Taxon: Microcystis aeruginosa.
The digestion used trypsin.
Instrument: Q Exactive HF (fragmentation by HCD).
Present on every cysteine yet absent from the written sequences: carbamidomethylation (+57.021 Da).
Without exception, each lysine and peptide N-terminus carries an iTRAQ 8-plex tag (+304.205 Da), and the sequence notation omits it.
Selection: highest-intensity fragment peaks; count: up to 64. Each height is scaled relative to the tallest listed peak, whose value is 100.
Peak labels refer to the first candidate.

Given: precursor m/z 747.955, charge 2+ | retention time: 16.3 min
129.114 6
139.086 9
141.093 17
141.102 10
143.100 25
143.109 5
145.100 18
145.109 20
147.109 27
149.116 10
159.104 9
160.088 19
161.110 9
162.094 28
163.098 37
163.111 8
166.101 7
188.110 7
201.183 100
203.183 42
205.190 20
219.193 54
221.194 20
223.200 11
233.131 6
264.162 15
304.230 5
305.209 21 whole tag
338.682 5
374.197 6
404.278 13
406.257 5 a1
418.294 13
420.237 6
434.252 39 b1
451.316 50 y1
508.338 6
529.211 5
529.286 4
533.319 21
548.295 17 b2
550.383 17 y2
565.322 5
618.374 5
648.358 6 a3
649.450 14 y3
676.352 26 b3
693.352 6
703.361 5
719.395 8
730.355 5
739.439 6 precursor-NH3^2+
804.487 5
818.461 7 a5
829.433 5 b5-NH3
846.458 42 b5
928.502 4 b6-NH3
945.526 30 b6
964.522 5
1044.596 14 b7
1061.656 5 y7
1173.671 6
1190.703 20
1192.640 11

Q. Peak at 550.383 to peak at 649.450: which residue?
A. A difference of 99.067 is observed; it matches valine (V), residue mass 99.068.

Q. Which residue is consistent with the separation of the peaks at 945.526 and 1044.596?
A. The residue matching the gap of 99.070 is valine (V), residue mass 99.068.

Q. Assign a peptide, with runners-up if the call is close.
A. ENQAVVVK, near certain

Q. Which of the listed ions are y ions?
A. y1, y2, y3 and y7.

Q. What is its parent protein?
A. Uncharacterized protein (MAE_25210, B0JHJ1), residues 172 to 179.

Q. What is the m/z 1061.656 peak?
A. m/z 1061.656 corresponds to y7, i.e. the last 7 residues (NQAVVVK), charge 1+.